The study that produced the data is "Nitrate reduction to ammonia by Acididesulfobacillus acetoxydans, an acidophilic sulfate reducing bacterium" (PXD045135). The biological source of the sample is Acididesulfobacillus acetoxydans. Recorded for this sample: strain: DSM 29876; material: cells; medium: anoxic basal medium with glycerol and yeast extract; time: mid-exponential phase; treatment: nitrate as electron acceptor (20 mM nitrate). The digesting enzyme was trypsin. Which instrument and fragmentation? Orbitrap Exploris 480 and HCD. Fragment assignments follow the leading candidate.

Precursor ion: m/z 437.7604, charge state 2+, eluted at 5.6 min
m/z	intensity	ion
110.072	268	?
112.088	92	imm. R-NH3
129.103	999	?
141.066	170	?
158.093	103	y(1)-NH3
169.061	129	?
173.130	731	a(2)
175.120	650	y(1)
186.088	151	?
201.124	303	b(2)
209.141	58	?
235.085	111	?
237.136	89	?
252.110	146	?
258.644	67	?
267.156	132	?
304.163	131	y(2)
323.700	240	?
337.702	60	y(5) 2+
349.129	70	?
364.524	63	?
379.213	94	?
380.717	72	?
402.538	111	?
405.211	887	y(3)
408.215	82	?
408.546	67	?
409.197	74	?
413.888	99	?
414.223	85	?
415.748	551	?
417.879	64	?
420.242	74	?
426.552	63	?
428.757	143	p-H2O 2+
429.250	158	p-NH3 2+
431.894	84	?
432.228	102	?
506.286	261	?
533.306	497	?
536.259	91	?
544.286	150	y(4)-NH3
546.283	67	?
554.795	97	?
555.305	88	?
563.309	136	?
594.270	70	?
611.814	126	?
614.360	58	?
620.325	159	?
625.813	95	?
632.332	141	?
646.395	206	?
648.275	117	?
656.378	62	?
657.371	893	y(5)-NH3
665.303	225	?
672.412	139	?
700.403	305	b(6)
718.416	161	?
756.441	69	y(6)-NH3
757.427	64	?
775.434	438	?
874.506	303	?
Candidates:
#1 TVLRTER - 0.95
Modified residues: none | Calculated monoisotopic mass: 873.5032 Da | Share of listed intensity explained: 37% | Cleavages seen: 4 of 6 | Protein match: Aldehyde ferredoxin oxidoreductase (DEACI_1412, A0A8S0WN67) | Protein's organism: Acididesulfobacillus acetoxydans | Neutral mass: 873.506 Da | Residues whose order the peaks leave open: T1-V2, L3-R4
Likely interfering peptide: ANNHVEIKTER (3+, m/z 437.57): b(2) (186.088), y(4) (533.306), b(5) (536.259), y(5) (646.395), b(6) (665.303), y(6) (775.434), y(7) (874.506)